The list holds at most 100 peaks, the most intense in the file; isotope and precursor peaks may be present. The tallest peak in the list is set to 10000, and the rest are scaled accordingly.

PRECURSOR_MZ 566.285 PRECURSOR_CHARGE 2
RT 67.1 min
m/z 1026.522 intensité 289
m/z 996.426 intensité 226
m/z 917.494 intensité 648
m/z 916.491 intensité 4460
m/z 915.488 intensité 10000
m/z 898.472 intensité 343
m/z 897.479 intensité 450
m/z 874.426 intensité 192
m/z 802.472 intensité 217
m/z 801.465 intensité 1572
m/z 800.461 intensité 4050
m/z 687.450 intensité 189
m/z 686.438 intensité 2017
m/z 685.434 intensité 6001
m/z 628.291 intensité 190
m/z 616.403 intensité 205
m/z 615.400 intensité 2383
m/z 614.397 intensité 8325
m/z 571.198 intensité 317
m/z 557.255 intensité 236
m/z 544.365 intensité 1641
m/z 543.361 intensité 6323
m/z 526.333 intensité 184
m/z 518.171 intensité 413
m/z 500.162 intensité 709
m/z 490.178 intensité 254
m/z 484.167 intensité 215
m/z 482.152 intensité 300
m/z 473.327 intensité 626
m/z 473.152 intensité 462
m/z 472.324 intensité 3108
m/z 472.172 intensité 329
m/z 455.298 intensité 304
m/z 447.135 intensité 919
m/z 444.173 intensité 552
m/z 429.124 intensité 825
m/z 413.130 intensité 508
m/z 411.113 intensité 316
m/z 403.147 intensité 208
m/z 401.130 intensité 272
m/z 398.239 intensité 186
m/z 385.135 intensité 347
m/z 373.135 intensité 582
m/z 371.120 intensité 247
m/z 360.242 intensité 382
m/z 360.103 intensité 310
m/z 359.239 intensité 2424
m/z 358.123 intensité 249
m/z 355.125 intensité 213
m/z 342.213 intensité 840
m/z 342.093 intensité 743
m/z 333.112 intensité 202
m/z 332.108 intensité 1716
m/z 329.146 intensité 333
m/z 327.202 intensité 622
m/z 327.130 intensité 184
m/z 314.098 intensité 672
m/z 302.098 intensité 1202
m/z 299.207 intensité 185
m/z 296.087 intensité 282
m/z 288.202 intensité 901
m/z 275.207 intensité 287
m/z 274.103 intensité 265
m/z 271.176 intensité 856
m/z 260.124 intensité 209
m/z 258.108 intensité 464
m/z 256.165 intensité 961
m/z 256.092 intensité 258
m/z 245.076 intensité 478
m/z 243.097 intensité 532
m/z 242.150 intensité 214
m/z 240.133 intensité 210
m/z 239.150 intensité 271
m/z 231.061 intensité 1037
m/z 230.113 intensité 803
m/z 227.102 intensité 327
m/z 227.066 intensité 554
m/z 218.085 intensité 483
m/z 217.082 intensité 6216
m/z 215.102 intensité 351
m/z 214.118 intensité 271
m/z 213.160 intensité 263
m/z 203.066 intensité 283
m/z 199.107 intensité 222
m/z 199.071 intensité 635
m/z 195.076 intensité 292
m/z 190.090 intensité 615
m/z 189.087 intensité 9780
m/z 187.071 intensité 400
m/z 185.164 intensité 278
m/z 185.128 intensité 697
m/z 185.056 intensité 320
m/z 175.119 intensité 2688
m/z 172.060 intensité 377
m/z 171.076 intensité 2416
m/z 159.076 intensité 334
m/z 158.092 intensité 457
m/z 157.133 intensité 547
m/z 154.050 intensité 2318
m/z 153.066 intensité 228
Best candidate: SEDDAAALALR [almost certain]
Modified residues: none | Chemical formula: C46H78N14O19 | Share of listed intensity explained: 85% | Cleavages seen: 9 of 10 | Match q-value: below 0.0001 | Protein's organism: Ruegeria pomeroyi | Neutral mass: 1130.555 Da
Peak assignments: y9+ = 915.488 | a2+ = 189.087 | y6+ = 614.397 | y5+ = 543.361 | b2+ = 217.082 | y7+ = 685.434 | y9+ 13C = 916.491 | y8+ = 800.461 | y4+ = 472.324 | y1+ = 175.119 | y3+ = 359.239 | y6+ 13C = 615.400 | y7+ 13C = 686.438 | b3+ = 332.108 | y5+ 13C = 544.365 | y8+ 13C = 801.465 | DDA internal = 302.098 | DD internal = 231.061 | AAL internal = 256.165 | b4+ = 447.135 | y2+ = 288.202 | y2-NH3+ = 271.176 | y3-NH3+ = 342.213 | b4-H2O+ = 429.124 | EDD-H2O internal = 342.093 | b5-H2O+ = 500.162 | AL internal = 185.128 | b3-H2O+ = 314.098 | y9+ 13C2 = 917.494 | b2-H2O+ = 199.071 | y4+ 13C = 473.327 | AAAL internal = 327.202 | a2+ 13C = 190.090 | DDAA internal = 373.135 | ED-H2O internal = 227.066 | AL-CO internal = 157.133 | b2+ 13C = 218.085 | ED internal = 245.076 | DAA internal = 258.108 | y1-NH3+ = 158.092 | y9-H2O+ = 897.479 | b5+ = 518.171 | DA internal = 187.071 | y3+ 13C = 360.242 | DA-CO internal = 159.076 | DAAA internal = 329.146 | b6-H2O+ = 571.198 | EDD internal = 360.103 | y4-NH3+ = 455.298 | y10-H2O+ = 1026.522 | DD-CO internal = 203.066 | AAA internal = 214.118 | a5+ = 490.178 | y8+ 13C2 = 802.472 | y6+ 13C2 = 616.403 | b3+ 13C = 333.112 | y5-NH3+ = 526.333

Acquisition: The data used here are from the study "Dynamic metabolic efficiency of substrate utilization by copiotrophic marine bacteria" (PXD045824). Species in the dataset: Alteromonas macleodii and Ruegeria pomeroyi DSS-3. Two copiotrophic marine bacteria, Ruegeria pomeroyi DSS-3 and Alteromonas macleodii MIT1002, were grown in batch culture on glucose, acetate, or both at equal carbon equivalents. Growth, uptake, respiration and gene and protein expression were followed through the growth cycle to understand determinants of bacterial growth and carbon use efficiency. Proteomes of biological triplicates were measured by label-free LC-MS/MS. The sample: strain: DSS-3; material: cells; medium: acetate. Cleaved with trypsin. For these measurements the instrument was Orbitrap Fusion.